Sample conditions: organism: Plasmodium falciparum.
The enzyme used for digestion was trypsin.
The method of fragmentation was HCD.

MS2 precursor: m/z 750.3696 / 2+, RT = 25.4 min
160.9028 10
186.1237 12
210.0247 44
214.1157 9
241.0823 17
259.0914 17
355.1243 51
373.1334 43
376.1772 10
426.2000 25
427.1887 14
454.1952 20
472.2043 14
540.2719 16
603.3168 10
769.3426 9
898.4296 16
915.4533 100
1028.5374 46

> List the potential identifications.
EENVLPTNNLNDK - confident, 99%

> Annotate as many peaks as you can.
241.08 b2-H2O
259.09 b2
355.12 b3-H2O
373.13 b3
376.18 y3
454.20 b4-H2O
472.20 b4
603.32 y5
898.43 y8-NH3
915.45 y8
1028.54 y9

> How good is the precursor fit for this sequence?
The expected m/z is 750.3705, making the error -1.1 ppm.